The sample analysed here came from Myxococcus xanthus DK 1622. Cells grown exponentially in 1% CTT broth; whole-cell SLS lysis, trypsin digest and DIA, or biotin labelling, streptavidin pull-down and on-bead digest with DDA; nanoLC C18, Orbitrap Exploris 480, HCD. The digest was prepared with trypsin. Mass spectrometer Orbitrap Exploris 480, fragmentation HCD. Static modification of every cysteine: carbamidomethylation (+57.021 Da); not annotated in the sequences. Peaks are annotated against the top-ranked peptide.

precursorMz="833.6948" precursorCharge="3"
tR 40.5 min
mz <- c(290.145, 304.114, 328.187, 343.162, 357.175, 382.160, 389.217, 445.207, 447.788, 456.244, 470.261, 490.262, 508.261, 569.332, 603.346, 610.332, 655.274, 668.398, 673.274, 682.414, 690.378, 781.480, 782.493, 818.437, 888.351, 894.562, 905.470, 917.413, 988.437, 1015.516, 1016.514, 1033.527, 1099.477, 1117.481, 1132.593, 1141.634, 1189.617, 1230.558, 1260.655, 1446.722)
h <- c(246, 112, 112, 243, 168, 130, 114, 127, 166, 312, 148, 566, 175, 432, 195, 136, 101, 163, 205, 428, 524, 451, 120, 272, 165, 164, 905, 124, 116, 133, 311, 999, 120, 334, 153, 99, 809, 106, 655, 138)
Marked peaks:
382.160 y3
304.114 b3
673.274 b8
917.413 b10
988.437 b11
1117.481 b12
1230.558 b13
655.274 b8-H2O
1099.477 b12-H2O
Peptide: TDSPGAGSPFAEISDDDIDNLFSE (probable, 90%)
Formula: C106H155N25O45; Calculated mass: 2498.0609 Da; Cleavages seen: 7 of 23; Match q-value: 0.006; Protein match: Gliding motility protein MglB (mglB, Q1DB03); Location: 136-159; Protein's organism: Myxococcus xanthus; Measured neutral mass: 2498.063 Da; Residues whose order the peaks leave open: T1-S3, P4-S8, P9-F10, S14-L21, F22-E24
Further peaks fit a co-eluting peptide: VLDGAILVLCSVAGVQSQSITVDR/3 at m/z 834.12, with y2 290.145, b3 328.187, b5 456.244, y4 490.262, b6 569.332, y5 603.346, b7 682.414, y6 690.378, b8 781.480, y7 818.437, b9 894.562, y8 905.470, y9 1033.527, y10 1132.593, b11 1141.634, y11 1189.617, y12 1260.655